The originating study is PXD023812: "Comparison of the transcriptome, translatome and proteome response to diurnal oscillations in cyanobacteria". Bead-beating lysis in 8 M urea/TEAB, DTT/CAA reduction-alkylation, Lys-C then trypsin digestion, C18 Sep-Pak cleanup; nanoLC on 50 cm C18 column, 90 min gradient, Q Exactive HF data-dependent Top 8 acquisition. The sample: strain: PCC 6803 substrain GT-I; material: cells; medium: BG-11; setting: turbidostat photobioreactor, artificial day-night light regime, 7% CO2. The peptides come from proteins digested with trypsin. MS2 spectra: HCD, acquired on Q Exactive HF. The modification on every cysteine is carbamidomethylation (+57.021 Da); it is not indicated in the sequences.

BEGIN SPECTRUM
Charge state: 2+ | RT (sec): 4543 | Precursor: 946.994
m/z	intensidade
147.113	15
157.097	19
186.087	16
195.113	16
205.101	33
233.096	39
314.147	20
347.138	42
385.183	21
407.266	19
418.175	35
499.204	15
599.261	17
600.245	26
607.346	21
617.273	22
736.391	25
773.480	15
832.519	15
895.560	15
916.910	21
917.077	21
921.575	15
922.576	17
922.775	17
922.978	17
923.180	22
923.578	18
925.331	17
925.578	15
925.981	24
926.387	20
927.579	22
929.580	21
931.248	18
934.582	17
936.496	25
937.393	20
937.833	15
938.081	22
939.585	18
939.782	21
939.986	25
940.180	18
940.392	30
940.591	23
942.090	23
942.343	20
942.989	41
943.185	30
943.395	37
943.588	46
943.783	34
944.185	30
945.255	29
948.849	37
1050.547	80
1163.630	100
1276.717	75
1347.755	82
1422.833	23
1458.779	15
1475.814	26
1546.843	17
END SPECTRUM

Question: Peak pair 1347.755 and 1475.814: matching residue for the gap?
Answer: That is a gap of 128.059, so it matches glutamine (Q) (residue mass 128.059).

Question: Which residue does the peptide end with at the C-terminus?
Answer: Lysine (K)

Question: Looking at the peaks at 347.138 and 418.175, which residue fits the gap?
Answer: The match is alanine (A): gap 71.037, residue mass 71.037.

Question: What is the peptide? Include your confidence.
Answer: TMNAQAIINSIEAEFLK, 99%

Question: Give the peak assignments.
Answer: y1 = 147.113 | y3 = 407.266 | y5 = 607.346 | y6 = 736.391 | y8 = 936.496 | y9 = 1050.547 | y10 = 1163.630 | y11 = 1276.717 | y12 = 1347.755 | y13 = 1475.814 | y14 = 1546.843 | b2 = 233.096 | b3 = 347.138 | b4 = 418.175 | b6 = 617.273 | y13-NH3 = 1458.779 | b6-H2O = 599.261 | b6-NH3 = 600.245 | a2 = 205.101 | int. NA = 186.087 | int. NAQ = 314.147 | int. NAQA = 385.183

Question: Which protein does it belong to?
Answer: Large ribosomal subunit protein bL19 (rplS, P36239), residues 2 to 18.

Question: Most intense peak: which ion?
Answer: m/z 1163.630 is identified as y10, representing the last 10 residues (INSIEAEFLK), charge 1+.

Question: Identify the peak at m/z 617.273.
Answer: m/z 617.273, ion b6, the first 6 residues (TMNAQA), charge 1+.